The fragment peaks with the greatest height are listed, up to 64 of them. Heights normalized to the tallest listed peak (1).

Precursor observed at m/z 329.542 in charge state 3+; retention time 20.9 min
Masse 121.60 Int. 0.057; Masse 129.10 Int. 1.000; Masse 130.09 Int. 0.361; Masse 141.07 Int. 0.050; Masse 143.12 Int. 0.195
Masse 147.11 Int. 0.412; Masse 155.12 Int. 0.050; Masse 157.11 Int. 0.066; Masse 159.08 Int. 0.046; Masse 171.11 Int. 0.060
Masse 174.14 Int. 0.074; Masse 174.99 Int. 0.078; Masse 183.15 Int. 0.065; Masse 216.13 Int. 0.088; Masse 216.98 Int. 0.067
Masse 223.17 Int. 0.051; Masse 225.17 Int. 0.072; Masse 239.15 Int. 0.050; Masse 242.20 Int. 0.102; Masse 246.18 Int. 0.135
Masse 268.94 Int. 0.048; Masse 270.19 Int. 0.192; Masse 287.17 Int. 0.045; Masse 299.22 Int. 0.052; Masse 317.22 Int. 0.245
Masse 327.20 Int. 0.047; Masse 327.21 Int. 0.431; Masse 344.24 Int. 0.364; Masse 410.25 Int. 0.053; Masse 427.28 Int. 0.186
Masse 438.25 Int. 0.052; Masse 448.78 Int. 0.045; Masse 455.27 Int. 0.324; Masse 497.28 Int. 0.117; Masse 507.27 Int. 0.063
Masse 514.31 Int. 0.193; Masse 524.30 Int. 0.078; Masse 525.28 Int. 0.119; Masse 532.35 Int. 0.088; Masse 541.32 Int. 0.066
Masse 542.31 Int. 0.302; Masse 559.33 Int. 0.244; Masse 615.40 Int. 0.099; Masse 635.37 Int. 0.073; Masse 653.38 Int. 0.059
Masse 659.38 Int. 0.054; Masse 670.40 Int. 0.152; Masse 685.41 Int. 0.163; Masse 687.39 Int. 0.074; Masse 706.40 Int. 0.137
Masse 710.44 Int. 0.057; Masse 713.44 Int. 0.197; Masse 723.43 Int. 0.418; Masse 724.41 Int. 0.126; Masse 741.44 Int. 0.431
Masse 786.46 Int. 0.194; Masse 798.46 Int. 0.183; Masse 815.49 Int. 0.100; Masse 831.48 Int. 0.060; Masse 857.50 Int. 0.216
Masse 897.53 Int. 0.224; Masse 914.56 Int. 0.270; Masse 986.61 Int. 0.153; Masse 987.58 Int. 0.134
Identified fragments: y1 +K 147.11; y2 +V 246.18; y3 +A 317.22; y5 +SK 532.35; b2 +RI 270.19; b3 +G 327.21; b4 +Q 455.27; b5 +S 542.31; b6 +K 670.40; b7 +A 741.44; y1-H2O 129.10; y1-NH3 130.09; b4-NH3 438.25; b5-H2O 524.30; b5-NH3 525.28; b6-NH3 653.38; b7-H2O 723.43; b7-NH3 724.41; a2 242.20; a3 299.22; a4 427.28; a5 514.31; a7 713.44; precursor 986.61; internal SK 216.13; internal SKA 287.17
Sequence: RIGQSKAVK
Confidence in the match: very strong
Monoisotopic mass: 985.6033 Da | Share of listed intensity explained: 59% | Cleavages seen: 7 of 8 | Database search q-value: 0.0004
Likely co-fragmented peptide: AVRAGVREK [z=3] - b2 171.11; y6 659.38; b7 710.44; y7 815.49; y8 914.56

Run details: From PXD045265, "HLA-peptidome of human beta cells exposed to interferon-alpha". This sample is of Homo sapiens origin. Recorded for this sample: strain: ECN90 beta-cell line; material: pancreatic beta cells; treatment: interferon-alpha; fraction: even HPLC fractions pool. These are peptides measured without any protease digest. Measured on Q Exactive HF.